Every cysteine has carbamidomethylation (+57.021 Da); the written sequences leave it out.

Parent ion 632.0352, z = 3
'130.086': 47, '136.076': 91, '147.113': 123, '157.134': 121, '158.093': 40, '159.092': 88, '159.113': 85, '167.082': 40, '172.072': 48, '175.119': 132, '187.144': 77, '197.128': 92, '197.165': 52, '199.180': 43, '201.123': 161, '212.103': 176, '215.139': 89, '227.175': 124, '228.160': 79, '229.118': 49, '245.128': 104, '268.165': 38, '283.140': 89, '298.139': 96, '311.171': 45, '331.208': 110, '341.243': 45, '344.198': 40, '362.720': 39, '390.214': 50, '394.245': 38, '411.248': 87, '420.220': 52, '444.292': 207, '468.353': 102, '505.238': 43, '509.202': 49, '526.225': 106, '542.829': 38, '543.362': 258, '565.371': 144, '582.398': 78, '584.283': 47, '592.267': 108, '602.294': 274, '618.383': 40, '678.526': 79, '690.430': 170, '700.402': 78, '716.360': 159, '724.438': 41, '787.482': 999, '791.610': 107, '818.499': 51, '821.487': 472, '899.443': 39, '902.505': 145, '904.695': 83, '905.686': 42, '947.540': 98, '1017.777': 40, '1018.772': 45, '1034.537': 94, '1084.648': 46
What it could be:
#1 KILINPNAQDPFVLGVR (confidence 0.99)
Precursor mass error: +0.1 ppm | Matched intensity: 39% | Protein: Protoporphyrinogen oxidase (KK1_003887, A0A151SSA5) | Residues whose order the peaks leave open: K1-I4, P6-Q9, G15-V16
Fragment assignments:
175.119,y1
331.208,y3
444.292,y4
543.362,y5
690.430,y6
787.482,y7
394.245,y7^2
902.505,y8
468.353,b4
582.398,b5
158.093,y1-17
565.371,b5-17
283.140,int. PNA
344.198,int. PFV
526.225,int. PNAQD

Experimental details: The sample was sourced from Cajanus cajan. The digestion used trypsin. The mass spectrometer was Q Exactive HF.